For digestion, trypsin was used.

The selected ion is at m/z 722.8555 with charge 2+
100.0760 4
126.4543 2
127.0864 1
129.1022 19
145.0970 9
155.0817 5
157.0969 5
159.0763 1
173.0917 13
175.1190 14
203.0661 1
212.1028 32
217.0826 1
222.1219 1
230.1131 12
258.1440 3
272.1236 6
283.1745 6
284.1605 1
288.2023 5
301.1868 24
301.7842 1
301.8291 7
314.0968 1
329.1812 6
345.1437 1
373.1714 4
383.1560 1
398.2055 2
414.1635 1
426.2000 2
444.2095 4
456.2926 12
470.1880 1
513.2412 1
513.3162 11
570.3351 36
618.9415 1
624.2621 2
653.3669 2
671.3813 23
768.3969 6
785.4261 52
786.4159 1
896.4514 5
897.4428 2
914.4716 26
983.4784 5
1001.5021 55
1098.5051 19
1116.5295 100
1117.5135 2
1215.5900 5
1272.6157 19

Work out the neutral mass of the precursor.
In daltons, 1443.696, from (m/z − 1.00728) × 2.

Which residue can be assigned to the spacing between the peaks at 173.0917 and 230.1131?
The gap is 57.0214, which matches glycine (G), residue mass 57.0215.

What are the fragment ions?
175.12 = y1 +R, 288.20 = y2 +I, 456.29 = y4 +PA, 513.32 = y5 +G, 570.34 = y6 +G, 671.38 = y7 +T, 785.43 = y8 +N, 914.47 = y9 +E, 1001.50 = y10 +S, 1116.53 = y11 +D, 1215.59 = y12 +V, 1272.62 = y13 +G, 173.09 = b2 +AT, 230.11 = b3 +G, 329.18 = b4 +V, 444.21 = b5 +D, 653.37 = y7-H2O, 768.40 = y8-NH3, 896.45 = y9-H2O, 897.44 = y9-NH3, 1098.51 = y11-H2O, 155.08 = b2-H2O, 212.10 = b3-H2O, 426.20 = b5-H2O, 145.10 = a2, 301.19 = a4, 129.10 = int(GV-CO), 157.10 = int(GV), 159.08 = int(TG), 203.07 = int(DS), 217.08 = int(SE), 258.14 = int(TGV), 272.12 = int(GVD), 373.17 = int(TGVD)

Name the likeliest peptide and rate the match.
ATGVDSENTGGPAIR
Confidence: 99%

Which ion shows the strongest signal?
Identity of m/z 1116.5295: y11 - the last 11 residues (DSENTGGPAIR), charge 1+.

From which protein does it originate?
D-xylose 1-dehydrogenase (NADP(+), D-xylono-1,5-lactone-forming) (SMACR_02411, A0A8S8ZI70), residues 264 to 278.

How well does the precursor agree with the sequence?
The computed m/z is 722.8550; the error is therefore +0.7 ppm.